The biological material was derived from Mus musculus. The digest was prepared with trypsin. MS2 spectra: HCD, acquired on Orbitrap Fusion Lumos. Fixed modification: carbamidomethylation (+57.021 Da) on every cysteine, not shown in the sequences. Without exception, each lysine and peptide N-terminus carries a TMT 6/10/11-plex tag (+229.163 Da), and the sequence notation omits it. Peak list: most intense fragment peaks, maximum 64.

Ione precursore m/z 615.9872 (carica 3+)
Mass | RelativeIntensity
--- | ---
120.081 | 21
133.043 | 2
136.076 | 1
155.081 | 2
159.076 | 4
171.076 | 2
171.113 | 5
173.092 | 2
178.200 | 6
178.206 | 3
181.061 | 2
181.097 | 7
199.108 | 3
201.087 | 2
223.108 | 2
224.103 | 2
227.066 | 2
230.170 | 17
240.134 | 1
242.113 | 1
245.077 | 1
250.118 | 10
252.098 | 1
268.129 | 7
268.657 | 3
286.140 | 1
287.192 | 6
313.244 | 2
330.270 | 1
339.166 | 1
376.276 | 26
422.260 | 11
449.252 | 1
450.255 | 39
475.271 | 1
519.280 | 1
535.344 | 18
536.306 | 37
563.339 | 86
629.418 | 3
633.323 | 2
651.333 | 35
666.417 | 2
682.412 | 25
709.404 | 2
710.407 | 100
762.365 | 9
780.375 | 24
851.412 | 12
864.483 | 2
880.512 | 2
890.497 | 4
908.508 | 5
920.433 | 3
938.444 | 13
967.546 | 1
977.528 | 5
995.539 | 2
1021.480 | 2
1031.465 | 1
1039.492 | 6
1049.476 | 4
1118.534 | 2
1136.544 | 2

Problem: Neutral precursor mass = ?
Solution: M = (m/z − 1.00728) × 3 = 1844.940 Da.

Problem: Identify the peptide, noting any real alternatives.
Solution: GYLFPTSAEDCK
Confidence: very high

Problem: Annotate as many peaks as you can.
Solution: F immonium (120.081), C(cam) immonium (133.043), Y immonium (136.076), int. SA (159.076), int. PT-CO (171.113), int. AE-CO (173.092), int. PT-H2O (181.097), int. PT (199.108), int. AE (201.087), int. ED-H2O (227.066), cleaved tag (230.170), int. ED (245.077), int. PTS-H2O (268.129), y(2)++ (268.657), int. PTS (286.140), b(1) (287.192), y(1) (376.276), a(2) (422.260), b(2) (450.255), y(2)-NH3 (519.280), a(3) (535.344), y(2) (536.306), b(3) (563.339), y(3)-H2O (633.323), y(3) (651.333), a(4) (682.412), b(4) (710.407), y(4)-H2O (762.365), y(4) (780.375), y(5) (851.412), a(6) (880.512), b(6)-H2O (890.497), b(6) (908.508), y(6)-H2O (920.433), y(6) (938.444), a(7) (967.546), b(7)-H2O (977.528), b(7) (995.539), y(7)-H2O (1021.480), y(7) (1039.492), y(8)-H2O (1118.534), y(8) (1136.544)

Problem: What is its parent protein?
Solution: 7-dehydrocholesterol reductase (Dhcr7, O88455), residues 195 to 206.

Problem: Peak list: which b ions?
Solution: b1, b2, b3, b4, b6 and b7.